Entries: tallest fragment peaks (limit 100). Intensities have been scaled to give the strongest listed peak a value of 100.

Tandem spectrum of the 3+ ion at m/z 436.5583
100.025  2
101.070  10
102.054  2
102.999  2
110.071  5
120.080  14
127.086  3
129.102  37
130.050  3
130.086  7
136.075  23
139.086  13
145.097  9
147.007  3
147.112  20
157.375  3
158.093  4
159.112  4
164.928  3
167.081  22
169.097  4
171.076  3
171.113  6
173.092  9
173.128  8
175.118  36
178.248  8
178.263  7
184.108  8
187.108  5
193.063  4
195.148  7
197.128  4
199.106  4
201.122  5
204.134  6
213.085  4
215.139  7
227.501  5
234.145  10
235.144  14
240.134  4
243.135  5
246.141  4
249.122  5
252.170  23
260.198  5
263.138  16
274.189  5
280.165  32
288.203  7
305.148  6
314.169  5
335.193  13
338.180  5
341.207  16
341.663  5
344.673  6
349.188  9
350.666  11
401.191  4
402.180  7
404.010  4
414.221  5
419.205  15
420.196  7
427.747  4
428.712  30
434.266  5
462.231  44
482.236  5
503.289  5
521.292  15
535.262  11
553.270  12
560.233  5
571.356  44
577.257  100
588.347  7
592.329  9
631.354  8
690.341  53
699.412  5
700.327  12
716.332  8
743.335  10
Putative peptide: SLHGSAYASVTSK (confidence 99%)
Modified residues: none; Bonds covered: 10 of 12; Neutral mass: 1306.653 Da
Assigned peaks: 147.112: y1, 234.145: y2, 335.193: y3, 434.266: y4, 521.292: y5, 592.329: y6, 201.122: b2, 338.180: b3, 482.236: b5, 553.270: b6, 716.332: b7, 129.102: y1-H2O, 130.086: y1-NH3, 503.289: y5-H2O, 535.262: b6-H2O, 173.128: a2, 110.071: immonium H, 136.075: immonium Y

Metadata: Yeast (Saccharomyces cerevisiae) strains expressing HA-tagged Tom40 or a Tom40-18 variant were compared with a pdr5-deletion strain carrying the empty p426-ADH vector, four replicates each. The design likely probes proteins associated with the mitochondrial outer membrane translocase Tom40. Conditions of this sample: organism: Saccharomyces cerevisiae. The peptides result from digestion with trypsin. Precursor fragmentation: HCD.